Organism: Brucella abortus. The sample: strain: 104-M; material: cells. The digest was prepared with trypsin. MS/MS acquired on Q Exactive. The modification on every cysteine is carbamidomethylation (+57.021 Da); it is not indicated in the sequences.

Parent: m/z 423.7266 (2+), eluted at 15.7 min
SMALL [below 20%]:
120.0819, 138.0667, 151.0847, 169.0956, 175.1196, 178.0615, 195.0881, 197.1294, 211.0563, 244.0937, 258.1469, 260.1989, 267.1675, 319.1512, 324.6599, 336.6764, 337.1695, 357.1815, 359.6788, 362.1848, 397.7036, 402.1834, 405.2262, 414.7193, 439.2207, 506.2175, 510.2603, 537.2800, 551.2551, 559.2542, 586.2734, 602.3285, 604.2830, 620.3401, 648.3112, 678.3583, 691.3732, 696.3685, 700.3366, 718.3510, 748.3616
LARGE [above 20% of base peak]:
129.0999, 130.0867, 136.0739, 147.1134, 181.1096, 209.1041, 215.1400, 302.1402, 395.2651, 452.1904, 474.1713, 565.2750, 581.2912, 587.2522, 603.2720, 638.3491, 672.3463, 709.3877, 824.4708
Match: HAQDIIK plus a sodium ion in place of a proton (+21.982 Da), site not determined, 90%
Species: Brucella abortus | Measured neutral mass: 845.439 Da
Ions assigned:
130.0867 y1-NH3+
147.1134 y1+
181.1096 a2+
209.1041 b2+
260.1989 y2+
319.1512 b3-H2O+
414.7193 parent-H2O++
474.1713 b4+
587.2522 b5+
620.3401 y5-H2O+
638.3491 y5+
672.3463 a6+
691.3732 y6-H2O+
700.3366 b6+
709.3877 y6+